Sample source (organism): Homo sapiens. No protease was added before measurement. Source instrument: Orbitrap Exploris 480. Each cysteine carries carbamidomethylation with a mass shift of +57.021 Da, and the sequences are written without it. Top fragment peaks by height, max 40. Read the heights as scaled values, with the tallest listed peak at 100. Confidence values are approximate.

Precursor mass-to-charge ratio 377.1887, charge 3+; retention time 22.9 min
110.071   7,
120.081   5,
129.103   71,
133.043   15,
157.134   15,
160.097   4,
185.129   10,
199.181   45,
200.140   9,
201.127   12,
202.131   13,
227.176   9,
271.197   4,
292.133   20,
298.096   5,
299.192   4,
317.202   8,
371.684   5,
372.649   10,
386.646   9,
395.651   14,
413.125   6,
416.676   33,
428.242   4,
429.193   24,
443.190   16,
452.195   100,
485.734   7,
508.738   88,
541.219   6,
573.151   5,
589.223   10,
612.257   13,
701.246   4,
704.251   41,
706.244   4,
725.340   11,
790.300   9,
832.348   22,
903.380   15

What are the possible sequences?
LLAKDCHCI (secure)

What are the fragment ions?
292.133 is y(2), 429.193 is y(3), 589.223 is y(4), 704.251 is y(5), 832.348 is y(6), 416.676 is y(6)²⁺, 903.380 is y(7), 452.195 is y(7)²⁺, 508.738 is y(8)²⁺, 227.176 is b(2), 443.190 is y(7)-H2O²⁺, 199.181 is a(2), 157.134 is internal-LA-CO, 185.129 is internal-LA, 200.140 is internal-AK, 298.096 is internal-CH, 413.125 is internal-DCH, 541.219 is internal-KDCH, 110.071 is imm(H), 133.043 is imm(C(cam))